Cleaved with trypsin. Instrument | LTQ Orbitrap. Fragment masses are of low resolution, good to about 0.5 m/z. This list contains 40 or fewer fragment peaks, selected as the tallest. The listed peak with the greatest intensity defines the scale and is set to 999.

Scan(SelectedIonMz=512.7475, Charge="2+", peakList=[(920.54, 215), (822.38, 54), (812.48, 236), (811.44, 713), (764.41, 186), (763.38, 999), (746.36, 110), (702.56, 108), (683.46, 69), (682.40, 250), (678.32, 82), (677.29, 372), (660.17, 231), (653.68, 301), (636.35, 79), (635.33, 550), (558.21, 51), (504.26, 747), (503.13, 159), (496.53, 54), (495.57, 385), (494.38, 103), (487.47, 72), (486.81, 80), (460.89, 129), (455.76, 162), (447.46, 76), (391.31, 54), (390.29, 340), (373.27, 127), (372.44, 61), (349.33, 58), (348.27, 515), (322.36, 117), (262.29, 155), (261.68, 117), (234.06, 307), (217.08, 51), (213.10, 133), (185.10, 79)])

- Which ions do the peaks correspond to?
  y3 +SNK (348.27); y5 +GV (504.26); y6 +M (635.33); y7 +Q (763.38); y8^2+ +F (455.76); b2 +NF (262.29); b3 +Q (390.29); b6 +MGV (677.29); b4-H2O (503.13); b6-NH3 (660.17); a2 (234.06); b3-NH3 or y7-H2O^2+ (373.27); b7-H2O or y7-NH3 (746.36); b3 isotope (391.31); y6 isotope (636.35); b6 isotope (678.32)

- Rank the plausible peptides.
  NFQMGVSNK
Confidence: 99%
Other contenders: none

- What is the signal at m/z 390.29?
  Peak m/z 390.29 -> b3: the first 3 residues (NFQ), charge 1+.